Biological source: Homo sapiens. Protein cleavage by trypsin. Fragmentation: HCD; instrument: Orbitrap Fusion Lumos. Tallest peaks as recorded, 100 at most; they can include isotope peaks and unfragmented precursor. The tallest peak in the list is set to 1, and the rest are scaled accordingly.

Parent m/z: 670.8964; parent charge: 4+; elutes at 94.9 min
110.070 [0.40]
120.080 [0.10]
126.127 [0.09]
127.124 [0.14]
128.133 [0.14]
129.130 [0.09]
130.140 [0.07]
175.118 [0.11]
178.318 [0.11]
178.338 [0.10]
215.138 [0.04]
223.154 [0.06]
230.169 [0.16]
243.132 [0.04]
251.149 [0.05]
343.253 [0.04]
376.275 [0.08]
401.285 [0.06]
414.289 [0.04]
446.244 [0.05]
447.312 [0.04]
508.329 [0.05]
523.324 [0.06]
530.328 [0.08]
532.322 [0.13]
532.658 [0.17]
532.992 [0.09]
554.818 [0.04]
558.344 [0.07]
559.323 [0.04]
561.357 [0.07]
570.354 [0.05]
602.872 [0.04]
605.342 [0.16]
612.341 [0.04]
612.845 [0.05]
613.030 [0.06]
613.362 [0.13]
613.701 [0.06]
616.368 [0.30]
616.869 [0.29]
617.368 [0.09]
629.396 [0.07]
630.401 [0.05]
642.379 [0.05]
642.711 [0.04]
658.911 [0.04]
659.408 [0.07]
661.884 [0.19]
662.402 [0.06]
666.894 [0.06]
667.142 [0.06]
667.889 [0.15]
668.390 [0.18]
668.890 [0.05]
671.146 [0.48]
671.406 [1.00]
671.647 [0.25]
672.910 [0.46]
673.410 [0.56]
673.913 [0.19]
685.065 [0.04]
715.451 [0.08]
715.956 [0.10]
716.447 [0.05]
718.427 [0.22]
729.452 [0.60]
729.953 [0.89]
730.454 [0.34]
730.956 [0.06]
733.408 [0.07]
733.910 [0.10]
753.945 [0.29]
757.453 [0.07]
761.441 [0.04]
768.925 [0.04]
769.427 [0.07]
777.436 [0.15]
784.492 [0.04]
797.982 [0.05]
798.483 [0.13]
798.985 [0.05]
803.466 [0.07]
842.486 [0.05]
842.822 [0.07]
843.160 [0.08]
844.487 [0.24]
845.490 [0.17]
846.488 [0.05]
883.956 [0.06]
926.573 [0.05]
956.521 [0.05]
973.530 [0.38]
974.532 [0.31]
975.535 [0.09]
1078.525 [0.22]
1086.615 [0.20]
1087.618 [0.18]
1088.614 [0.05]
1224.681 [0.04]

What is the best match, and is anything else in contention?
#1 [+229.1629]-TDLVK[+229.1629]SELLHIESQVELLR	99%

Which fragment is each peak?
175.118 y1 +R; 401.285 y3 +LL; 530.328 y4 +E; 629.396 y5 +V; 757.453 y6 +Q; 844.487 y7 +S; 973.530 y8 +E; 1086.615 y9 +I; 612.341 y10++ +H; 446.244 b2 +[+229.1629]-TD; 559.323 b3 +L; 508.329 b5++ +VK[+229.1629]; 616.368 b7++ +SE; 672.910 b8++ +L; 729.452 b9++ +L; 797.982 b10++ +H; 532.322 b10+++; 613.030 b12+++ +IE; 673.410 int. VK[+229.1629]SE; 110.070 immonium H; 230.169 whole tag; 126.127 reporter; 127.124 reporter; 128.133 reporter; 129.130 reporter; 130.140 reporter; 532.658 b10+++ isotope; 532.992 b10+++ 2nd isotope; 612.845 y10++ isotope; 616.869 b7++ isotope; 617.368 b7++ 2nd isotope; 630.401 y5 isotope; 729.953 b9++ isotope; 730.454 b9++ 2nd isotope; 730.956 b9++ 3rd isotope; 845.490 y7 isotope; 846.488 y7 2nd isotope; 974.532 y8 isotope; 975.535 y8 2nd isotope; 1087.618 y9 isotope; 1088.614 y9 2nd isotope
Apparently also in the isolation window: [+229.1629]-IAFTDADDVAILTYVK[+229.1629]ENAR (4+, m/z 671.62): 414.289 b2; 561.357 b3; 662.402 b4; 777.436 b5; 1078.525 b8